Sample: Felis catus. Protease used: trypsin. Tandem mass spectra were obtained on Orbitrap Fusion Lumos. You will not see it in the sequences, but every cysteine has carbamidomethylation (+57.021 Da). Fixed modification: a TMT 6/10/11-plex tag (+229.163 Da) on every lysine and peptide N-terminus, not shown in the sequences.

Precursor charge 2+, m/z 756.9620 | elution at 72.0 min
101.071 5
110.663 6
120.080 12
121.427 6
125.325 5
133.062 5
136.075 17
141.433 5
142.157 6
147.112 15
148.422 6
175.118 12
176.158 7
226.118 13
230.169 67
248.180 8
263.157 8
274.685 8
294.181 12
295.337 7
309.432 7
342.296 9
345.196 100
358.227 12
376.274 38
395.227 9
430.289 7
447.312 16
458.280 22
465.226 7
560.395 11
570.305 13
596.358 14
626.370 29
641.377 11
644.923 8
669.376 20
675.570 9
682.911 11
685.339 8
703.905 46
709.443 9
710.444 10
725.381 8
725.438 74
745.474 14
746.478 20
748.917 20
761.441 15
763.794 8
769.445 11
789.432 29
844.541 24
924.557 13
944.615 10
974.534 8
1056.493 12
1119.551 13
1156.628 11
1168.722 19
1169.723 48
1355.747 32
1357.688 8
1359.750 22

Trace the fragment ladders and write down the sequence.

Precursor neutral mass is 1511.909 Da (m/z 756.9620, charge state 2+).

The y series is read from the C-terminus and starts from water plus a proton (19.018):
y1 376.274: +357.256 = K(+229.16)
y2 447.312: +71.038 = A
y3 560.395: +113.083 = L/I
y5 745.474: +185.079 = a gap (could be A + N, or G + Q, in either order)
y6 844.541: +99.067 = V
y(n) 1168.722: +324.181 = a stretch that the mass alone does not identify
From: last y ion; to: whole peptide (MH+); difference: 344.19 = D with the terminal +229.16

b ions: N-terminus first, starting mass one proton (1.007):
b1 345.196: +344.189 = D with the terminal +229.16
b3 570.305: +225.109 = a gap (could be P + Q, in either order)
b4 669.376: +99.071 = V

These singly charged ions give only part of the sequence: D[gap 225.109]VV[gap 185.079]LAK. I and L are not distinguished.

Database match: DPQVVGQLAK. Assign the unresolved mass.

The gap of 225.109 is PQ, calculated 225.111.
The gap of 185.079 is GQ, calculated 185.080.
Total: 1511.908 Da calculated, 1511.909 Da from the precursor.

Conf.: near certain
Peak identities: 376.274 is y1; 447.312 is y2; 560.395 is y3; 745.474 is y5; 844.541 is y6; 1168.722 is y9; 345.196 is b1; 570.305 is b3; 669.376 is b4; 430.289 is y2-NH3; 641.377 is a4; 101.071 is immonium Q; 230.169 is intact tag